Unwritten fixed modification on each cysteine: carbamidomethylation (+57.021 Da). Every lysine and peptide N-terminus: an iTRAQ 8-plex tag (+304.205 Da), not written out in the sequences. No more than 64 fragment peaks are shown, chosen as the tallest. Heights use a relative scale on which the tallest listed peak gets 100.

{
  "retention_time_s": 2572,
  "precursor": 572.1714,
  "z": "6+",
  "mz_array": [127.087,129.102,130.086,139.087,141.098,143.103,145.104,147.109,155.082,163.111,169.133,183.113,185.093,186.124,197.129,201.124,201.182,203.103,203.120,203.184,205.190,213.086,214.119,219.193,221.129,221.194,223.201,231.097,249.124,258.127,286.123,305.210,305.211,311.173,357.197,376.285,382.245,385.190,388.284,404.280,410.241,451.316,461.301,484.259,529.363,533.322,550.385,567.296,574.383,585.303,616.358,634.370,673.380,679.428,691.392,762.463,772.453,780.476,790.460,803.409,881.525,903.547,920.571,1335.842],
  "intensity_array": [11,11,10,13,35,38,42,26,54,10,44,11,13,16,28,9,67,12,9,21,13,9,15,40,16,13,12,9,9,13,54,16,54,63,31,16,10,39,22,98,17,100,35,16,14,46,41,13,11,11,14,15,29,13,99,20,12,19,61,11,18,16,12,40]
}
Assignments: 286.123 is int PGM, 305.211 is cleaved tag, 311.173 is int PVN, 376.285 is a1, 385.190 is int PGMV, 404.280 is b1, 410.241 is int PVNV, 451.316 is y1, 484.259 is int PGMVV, 533.322 is b2, 550.385 is y2, 585.303 is int PGMVVT, 616.358 is b3-H2O, 634.370 is b3, 673.380 is b4-H2O, 679.428 is y3, 691.392 is b4, 762.463 is y4-H2O, 772.453 is b5-H2O, 780.476 is y4, 790.460 is b5, 881.525 is y5, 903.547 is b6, 1335.842 is b7
Best hit: VETGVLKPGMVVTFAPVNVTTEVK
Probability: 99%
Monoisotopic mass: 3426.9928 Da | Precursor mass error: -2.4 ppm | Explained intensity: 53% | Backbone bonds with an ion: 12 of 23 | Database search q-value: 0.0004 | From protein: Elongation factor 1-alpha 1 (Eef1a1, P10126) | Species: Mus musculus | Precursor neutral mass: 3426.985 Da | Order not fixed by the main ion series: P8-V19

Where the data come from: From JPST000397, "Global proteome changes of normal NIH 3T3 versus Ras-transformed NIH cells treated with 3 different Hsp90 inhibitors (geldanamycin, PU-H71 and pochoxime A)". Taxonomy: Mus musculus. An isogenic pair of normal and Ras-transformed NIH-3T3 mouse fibroblasts was used to test how three chemically different Hsp90 inhibitors (geldanamycin, PU-H71, pochoxime A) change the proteome, and whether transformed cells are more sensitive. Cells were treated at IC25 doses or with DMSO for 24 h, and the eight conditions were multiplexed with iTRAQ 8-plex in three biological experiments, each fractionated before LC-MS/MS. Recorded for this sample: material: cultured fibroblast cells; time: 24 h treatment; medium: DMEM with 10% fetal bovine serum; mixed in run: normal NIH-3T3 and Ras-transformed NIH-3T3 cells treated with vehicle (DMSO), geldanamycin, PU-H71 or pochoxime A. The protein sample was treated with trypsin for digestion. Instrument | TripleTOF 5600.